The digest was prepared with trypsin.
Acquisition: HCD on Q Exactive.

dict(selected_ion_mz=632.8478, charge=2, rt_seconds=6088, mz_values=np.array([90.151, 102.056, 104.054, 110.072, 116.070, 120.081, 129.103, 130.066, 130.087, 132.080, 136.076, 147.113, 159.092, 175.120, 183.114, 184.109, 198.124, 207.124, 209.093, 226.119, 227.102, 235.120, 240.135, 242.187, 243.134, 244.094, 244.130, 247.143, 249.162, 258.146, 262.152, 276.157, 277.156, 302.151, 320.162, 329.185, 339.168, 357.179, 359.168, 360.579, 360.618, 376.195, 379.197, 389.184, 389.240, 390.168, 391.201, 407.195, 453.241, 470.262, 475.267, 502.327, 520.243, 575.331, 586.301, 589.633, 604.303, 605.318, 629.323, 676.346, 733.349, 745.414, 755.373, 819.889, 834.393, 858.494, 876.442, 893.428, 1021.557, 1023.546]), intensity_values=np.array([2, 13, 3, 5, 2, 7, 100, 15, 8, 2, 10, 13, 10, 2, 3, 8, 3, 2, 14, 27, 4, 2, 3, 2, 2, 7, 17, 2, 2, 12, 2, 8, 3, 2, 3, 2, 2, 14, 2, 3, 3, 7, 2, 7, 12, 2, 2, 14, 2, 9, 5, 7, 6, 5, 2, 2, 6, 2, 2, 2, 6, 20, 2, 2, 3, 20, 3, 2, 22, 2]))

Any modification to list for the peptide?
None to report.

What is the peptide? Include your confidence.
- DKYINELLEK | 0.99

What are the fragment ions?
mz,ion
129.10,y1-H2O
226.12,b2-H2O
1021.56,y8
745.41,y6
858.49,y7
244.13,b2
407.20,b3
357.18,internal INE
102.06,imm. E
147.11,y1
258.15,y2-H2O
389.24,y3
136.08,imm. Y
470.26,internal INEL
130.09,y1-NH3
276.16,y2
244.09,internal NE
389.18,b3-H2O
502.33,y4
520.24,internal YINE
575.33,y9++
227.10,b2-NH3
876.44,b7
277.16,internal YI
339.17,internal INE-H2O
390.17,b3-NH3
391.20,internal YIN
243.13,internal EL
249.16,internal YI-CO
379.20,a3

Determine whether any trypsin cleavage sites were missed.
Missed sites: 1, after K2.

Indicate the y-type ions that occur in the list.
y1, y2, y3, y4, y6, y7, y8 and y9.

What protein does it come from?
PH domain-containing protein DDB_G0275795 (DDB_G0275795, Q1ZXL0), residues 636 to 645.

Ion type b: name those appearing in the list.
b2, b3 and b7.